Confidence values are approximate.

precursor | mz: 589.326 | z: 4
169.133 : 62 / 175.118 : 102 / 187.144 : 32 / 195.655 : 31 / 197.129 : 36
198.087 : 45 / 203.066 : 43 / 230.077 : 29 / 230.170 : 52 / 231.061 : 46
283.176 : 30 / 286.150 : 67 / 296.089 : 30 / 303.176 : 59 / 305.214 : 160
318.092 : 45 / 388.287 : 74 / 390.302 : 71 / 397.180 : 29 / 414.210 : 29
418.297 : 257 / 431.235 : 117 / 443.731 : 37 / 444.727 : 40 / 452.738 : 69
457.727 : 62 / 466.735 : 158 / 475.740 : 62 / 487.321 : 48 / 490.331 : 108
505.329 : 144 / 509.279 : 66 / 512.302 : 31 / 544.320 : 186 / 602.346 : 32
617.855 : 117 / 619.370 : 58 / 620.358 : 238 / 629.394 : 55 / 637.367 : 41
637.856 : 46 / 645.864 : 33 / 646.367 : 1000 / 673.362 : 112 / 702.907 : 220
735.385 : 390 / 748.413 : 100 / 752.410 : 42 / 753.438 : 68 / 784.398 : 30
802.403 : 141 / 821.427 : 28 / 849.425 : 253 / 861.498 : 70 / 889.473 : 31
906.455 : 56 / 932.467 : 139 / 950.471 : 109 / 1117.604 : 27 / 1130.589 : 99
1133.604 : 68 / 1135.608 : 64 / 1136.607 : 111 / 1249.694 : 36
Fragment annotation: 175.118: y1 | 303.176: y2 | 431.235: y3 | 544.320: y4 | 673.362: y5 | 802.403: y6 | 617.855: y7++ | 646.367: y8++ | 702.907: y9++ | 753.438: y10++ | 418.297: b1 | 505.329: b2 | 620.358: b3 | 735.385: b4 | 849.425: b5 | 950.471: b6 | 286.150: y2-NH3 | 414.210: y3-NH3 | 784.398: y6-H2O | 637.367: y8-H2O++ | 637.856: y8-NH3++ | 487.321: b2-H2O | 602.346: b3-H2O | 932.467: b6-H2O | 390.302: a1 | 821.427: a5 | 203.066: internal SD | 230.077: internal DN | 231.061: internal DD | 318.092: internal SDD | 490.331: internal GK[+304.2071] | 619.370: internal GK[+304.2071]E | 748.413: internal GK[+304.2071]EE | 305.214: intact tag
Candidates: {"[+304.2071]-LSDDNTIGK[+304.2071]EEIQQR": 0.99}
Monoisotopic mass: 2353.2734 Da
Explained intensity: 74%
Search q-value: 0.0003

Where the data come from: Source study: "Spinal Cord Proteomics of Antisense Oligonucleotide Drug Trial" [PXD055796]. Organism(s): Homo sapiens. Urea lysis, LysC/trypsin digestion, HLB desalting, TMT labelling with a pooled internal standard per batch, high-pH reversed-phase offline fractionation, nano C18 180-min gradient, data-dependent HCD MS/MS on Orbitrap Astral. Sample conditions: run type: fraction series; material: spinal cord tissue; extract: high-pH reversed-phase peptide fraction; fraction: 62. The protein sample was treated with trypsin for digestion. The instrument in this experiment was Orbitrap Astral; ions were fragmented by HCD.